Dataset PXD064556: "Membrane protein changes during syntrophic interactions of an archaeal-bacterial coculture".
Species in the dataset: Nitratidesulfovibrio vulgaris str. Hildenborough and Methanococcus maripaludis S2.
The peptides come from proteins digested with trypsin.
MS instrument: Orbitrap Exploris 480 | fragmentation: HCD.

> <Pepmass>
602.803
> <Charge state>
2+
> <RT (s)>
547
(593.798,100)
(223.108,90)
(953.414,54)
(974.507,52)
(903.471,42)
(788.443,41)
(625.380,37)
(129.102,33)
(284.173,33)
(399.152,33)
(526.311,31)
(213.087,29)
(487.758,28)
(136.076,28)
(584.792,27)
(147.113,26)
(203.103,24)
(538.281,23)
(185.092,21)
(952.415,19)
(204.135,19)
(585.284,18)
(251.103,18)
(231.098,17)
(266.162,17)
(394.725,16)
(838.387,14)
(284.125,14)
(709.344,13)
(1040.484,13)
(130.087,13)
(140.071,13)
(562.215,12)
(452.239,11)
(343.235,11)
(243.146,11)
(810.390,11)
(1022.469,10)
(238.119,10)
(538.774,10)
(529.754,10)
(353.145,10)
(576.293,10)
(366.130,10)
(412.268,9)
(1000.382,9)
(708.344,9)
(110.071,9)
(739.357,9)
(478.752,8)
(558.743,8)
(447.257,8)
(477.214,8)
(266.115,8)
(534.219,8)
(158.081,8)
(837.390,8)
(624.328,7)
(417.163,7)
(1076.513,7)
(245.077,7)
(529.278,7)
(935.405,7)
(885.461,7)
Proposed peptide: ETADYVNKHK - high, 99%
Elemental formula: C52H81N15O18 | Calculated monoisotopic mass: 1203.5884 Da | Intensity explained: 60% | Organism: Methanococcus maripaludis | Order taken from the database: none
Assigned peaks:
imm. H: 110.071
y1-18: 129.102
y1-17: 130.087
imm. Y: 136.076
y1: 147.113
a2: 203.103
b2-18: 213.087
b2: 231.098
int. NK: 243.146
y2-18: 266.162
b3-18: 284.125
y2: 284.173
y6^2: 394.725
b4-18: 399.152
y3: 412.268
b4: 417.163
y7^2: 452.239
y8-18^2: 478.752
y8^2: 487.758
y4: 526.311
y9-18^2: 529.278
b9^2: 529.754
y9^2: 538.281
b5-18: 562.215
precursor-18^2: 593.798
y5: 625.380
y6: 788.443
y7-18: 885.461
y7: 903.471
y8: 974.507
b9-18: 1040.484